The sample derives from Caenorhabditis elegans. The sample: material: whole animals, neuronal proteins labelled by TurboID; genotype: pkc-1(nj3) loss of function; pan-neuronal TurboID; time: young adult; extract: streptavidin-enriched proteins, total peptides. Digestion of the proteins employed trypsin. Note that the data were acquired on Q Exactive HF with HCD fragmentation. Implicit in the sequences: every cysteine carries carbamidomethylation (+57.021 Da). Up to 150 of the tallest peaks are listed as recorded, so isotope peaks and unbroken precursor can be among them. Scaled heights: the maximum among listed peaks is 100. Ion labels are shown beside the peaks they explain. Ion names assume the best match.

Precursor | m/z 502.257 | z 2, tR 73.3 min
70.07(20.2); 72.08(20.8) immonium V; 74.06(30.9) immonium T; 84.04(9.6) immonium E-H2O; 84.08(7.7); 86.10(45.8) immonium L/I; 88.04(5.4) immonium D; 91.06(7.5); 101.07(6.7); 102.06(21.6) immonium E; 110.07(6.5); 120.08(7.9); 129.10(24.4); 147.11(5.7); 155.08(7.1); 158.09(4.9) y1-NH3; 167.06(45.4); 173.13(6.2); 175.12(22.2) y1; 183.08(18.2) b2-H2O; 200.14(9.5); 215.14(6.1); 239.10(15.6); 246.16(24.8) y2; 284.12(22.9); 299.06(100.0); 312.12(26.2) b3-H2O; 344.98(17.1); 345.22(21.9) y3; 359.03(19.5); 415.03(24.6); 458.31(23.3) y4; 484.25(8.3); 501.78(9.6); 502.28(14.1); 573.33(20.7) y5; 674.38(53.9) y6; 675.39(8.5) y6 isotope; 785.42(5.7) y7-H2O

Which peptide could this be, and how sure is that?
(ac)-GTETDIVAR - 0.99

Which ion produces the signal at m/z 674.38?
That peak, m/z 674.38, is y6: the last 6 residues (TDIVAR), charge 1+.

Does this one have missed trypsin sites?
No site was missed.

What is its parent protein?
Arrestin C-terminal-like domain-containing protein (arrd-25, Q17624), residues 2 to 10.